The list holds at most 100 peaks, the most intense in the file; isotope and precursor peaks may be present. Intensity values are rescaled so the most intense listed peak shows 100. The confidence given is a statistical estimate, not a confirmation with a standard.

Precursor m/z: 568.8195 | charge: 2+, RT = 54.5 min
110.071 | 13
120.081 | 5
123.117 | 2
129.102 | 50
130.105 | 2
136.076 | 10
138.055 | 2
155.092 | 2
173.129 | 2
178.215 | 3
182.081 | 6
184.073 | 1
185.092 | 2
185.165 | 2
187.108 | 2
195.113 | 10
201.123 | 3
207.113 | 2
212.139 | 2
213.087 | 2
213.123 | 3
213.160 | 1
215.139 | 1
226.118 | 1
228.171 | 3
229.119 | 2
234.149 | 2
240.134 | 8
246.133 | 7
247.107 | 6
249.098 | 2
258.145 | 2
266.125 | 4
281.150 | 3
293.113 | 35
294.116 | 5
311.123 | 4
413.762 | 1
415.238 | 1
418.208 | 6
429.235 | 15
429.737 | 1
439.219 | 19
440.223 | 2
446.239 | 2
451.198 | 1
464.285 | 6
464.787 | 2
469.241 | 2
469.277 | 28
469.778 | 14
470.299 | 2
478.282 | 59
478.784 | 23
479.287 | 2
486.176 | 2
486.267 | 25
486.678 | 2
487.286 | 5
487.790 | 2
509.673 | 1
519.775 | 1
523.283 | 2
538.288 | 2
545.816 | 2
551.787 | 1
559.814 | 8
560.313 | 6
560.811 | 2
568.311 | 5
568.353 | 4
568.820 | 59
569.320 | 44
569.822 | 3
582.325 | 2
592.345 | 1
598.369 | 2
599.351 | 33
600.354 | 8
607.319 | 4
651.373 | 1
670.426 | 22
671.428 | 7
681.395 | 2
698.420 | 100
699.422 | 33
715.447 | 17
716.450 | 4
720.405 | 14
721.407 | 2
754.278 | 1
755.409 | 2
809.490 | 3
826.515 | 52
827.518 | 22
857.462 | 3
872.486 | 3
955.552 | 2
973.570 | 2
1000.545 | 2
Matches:
* RLTDLVKEY | 0.99
Modified residues: none; Calculated mass: 1135.6237 Da; Precursor error: +0.6 ppm; Matched intensity: 74%; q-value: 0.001; Order not shown by the fragments: R1-D4
Explained peaks: 136.08 imm(Y) | 182.08 y1 | 185.17 LV-CO internal | 201.12 DL-CO internal | 213.16 LV internal | 215.14 LT internal | 228.17 VK internal | 229.12 DL internal | 240.13 KE-H2O internal | 258.15 KE internal | 293.11 y2-H2O | 294.12 y2-H2O iso1 | 311.12 y2 | 413.76 b7++ | 429.24 TDLV internal | 439.22 y3 | 440.22 y3 iso1 | 469.24 b4-NH3 | 469.28 b8-H2O++ | 469.78 b8-H2O++ iso1 | 470.30 LVKE internal | 478.28 b8++ | 478.78 b8++ iso1 | 479.29 b8++ iso2 | 486.27 b4 | 538.29 y4 | 559.81 prec-H2O++ | 560.31 prec-H2O++ iso1 | 560.81 prec-H2O++ iso2 | 568.82 prec++ | 569.32 prec++ iso1 | 569.82 prec++ iso2 | 582.33 b5-NH3 | 599.35 b5 | 600.35 b5 iso1 | 651.37 y5 | 670.43 a6 | 671.43 a6 iso1 | 681.40 b6-NH3 | 698.42 b6 | 699.42 b6 iso1 | 809.49 b7-NH3 | 826.52 b7 | 827.52 b7 iso1 | 955.55 b8

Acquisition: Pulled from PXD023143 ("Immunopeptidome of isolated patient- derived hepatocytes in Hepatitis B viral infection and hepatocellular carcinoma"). Sampled organism(s): Homo sapiens. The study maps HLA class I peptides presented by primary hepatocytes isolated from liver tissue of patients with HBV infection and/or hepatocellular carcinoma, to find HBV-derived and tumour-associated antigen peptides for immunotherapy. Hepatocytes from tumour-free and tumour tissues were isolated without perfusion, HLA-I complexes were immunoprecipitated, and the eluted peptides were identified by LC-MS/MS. Experimental condition: extract: HLA-I bound peptides (immunoprecipitation). Digestion protocol: none (no protease). Acquired on Orbitrap Fusion Lumos with HCD.